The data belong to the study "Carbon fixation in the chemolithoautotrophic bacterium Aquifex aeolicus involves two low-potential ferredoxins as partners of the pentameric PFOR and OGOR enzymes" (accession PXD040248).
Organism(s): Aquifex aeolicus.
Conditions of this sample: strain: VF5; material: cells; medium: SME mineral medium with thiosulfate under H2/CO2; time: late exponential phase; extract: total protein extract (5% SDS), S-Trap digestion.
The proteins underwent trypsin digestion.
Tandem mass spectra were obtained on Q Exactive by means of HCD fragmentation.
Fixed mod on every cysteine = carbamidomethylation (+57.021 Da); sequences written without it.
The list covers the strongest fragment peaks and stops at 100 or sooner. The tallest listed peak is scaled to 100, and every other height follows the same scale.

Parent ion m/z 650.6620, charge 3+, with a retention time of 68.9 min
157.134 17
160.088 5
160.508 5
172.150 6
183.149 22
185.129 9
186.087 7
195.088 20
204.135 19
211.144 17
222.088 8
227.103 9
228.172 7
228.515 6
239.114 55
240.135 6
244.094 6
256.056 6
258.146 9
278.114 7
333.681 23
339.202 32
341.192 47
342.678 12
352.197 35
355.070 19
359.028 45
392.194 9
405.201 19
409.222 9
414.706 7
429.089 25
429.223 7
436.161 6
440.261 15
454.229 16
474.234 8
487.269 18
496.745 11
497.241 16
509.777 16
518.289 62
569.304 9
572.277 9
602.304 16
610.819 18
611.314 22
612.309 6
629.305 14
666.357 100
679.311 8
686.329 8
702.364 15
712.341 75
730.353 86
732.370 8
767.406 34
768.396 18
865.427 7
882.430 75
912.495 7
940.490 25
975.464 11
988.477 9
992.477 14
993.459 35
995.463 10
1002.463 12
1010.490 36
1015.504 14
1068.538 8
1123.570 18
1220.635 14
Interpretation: THIGYGTPLQDTPEVHGK 0.99
Modifications: none
Error: -0.1 ppm
Matched intensity: 67%
Bonds covered: 15 of 17
Protein match: Transketolase (tkt, O67642)
Protein positions: 274-291
Species: Aquifex aeolicus
Neutral mass: 1948.964 Da
Stretches of unproven order: T1-H2, G17-K18
What each peak is:
* 183.15 = internal PL-CO
* 195.09 = internal HG
* 204.14 = y(2)
* 211.14 = internal PL
* 227.10 = internal PE
* 239.11 = b(2)
* 244.09 = internal QD
* 278.11 = internal GYG
* 333.68 = y(6)++
* 339.20 = internal PLQ
* 341.19 = y(3)
* 352.20 = b(3)
* 405.20 = b(8)-H2O++
* 409.22 = b(4)
* 440.26 = y(4)
* 454.23 = internal PLQD
* 496.75 = y(9)-H2O++
* 497.24 = y(9)-NH3++
* 569.30 = y(5)
* 572.28 = b(5)
* 602.30 = y(11)-NH3++
* 610.82 = y(11)++
* 629.31 = b(6)
* 666.36 = y(6)
* 712.34 = b(7)-H2O
* 730.35 = b(7)
* 767.41 = y(7)
* 882.43 = y(8)
* 912.50 = a(9)
* 940.49 = b(9)
* 992.48 = y(9)-H2O
* 993.46 = y(9)-NH3
* 1010.49 = y(9)
* 1068.54 = b(10)
* 1123.57 = y(10)
* 1220.64 = y(11)